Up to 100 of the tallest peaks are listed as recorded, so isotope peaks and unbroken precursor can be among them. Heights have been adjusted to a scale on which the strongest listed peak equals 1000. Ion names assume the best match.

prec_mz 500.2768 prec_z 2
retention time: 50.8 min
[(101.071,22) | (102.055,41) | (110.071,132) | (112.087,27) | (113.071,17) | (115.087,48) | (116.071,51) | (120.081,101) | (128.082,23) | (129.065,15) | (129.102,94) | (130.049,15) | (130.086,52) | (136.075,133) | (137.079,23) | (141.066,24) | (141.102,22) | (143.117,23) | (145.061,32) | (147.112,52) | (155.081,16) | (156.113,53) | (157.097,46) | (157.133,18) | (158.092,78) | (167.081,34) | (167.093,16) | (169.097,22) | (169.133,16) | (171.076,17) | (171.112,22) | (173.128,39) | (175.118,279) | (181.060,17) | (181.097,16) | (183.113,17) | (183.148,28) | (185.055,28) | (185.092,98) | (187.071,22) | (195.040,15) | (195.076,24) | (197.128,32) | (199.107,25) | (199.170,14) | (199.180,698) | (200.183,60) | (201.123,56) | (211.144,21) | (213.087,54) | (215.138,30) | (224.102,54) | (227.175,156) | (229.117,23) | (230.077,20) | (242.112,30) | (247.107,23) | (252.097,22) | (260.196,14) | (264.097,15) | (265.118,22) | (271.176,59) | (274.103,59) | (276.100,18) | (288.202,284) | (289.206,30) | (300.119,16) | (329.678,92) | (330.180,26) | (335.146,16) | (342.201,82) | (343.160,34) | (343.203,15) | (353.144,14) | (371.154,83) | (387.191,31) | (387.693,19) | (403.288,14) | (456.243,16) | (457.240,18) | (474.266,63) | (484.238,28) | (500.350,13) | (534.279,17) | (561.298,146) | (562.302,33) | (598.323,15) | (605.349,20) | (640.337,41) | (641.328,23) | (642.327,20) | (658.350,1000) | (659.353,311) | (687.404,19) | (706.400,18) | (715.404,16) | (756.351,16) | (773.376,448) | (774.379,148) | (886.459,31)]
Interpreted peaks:
- y1 +R, 175.12
- y2 +I, 288.20
- y4 +GE, 474.27
- y5 +S, 561.30
- y6 +P, 658.35
- y6 2+, 329.68
- y7 +D, 773.38
- y7 2+, 387.19
- y8 +I, 886.46
- b2 +LI, 227.18
- b3 +D, 342.20
- y1-NH3, 158.09
- y2-NH3, 271.18
- y4-NH3, 457.24
- y6-H2O, 640.34
- y6-NH3, 641.33
- y7-NH3, 756.35
- a2, 199.18
- int. SG, 145.06
- int. PS-CO, 157.10
- int. PS-H2O, 167.08
- int. PS, 185.09
- int. GE, 187.07
- int. ID-CO, 201.12
- int. DP, 213.09
- int. PSG-H2O, 224.10
- int. ID, 229.12
- int. PSG, 242.11
- int. SGE, 274.10
- int. DPS, 300.12
- int. PSGE, 371.15
- int. PSGEI, 484.24
- immonium E, 102.06
- immonium R-NH3, 112.09
- a2 M+1, 200.18
- y2 M+1, 289.21
- y6 2+ M+1, 330.18
- b3 M+1, 343.20
- y7 2+ M+1, 387.69
- y5 M+1, 562.30
- y6-NH3 M+1, 642.33
- y6 M+1, 659.35
- y7 M+1, 774.38
Best match: LIDPSGEIR
Estimated confidence: almost certain
Formula: C43H74N12O15
Precursor mass error: -0.6 ppm
Explained intensity: 75%
Backbone bonds with an ion: 7 of 8
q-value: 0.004
Neutral mass: 998.539 Da
Stretches of unproven order: G6-E7

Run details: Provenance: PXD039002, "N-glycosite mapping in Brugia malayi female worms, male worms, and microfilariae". Sample origin: Brugia malayi. Experimental condition: material: microfilariae; time: microfilariae; treatment: PNGase F deglycosylation in 18O water; extract: total tryptic peptides (no enrichment). The digestion used trypsin. The instrument in this experiment was Q Exactive; ions were fragmented by HCD.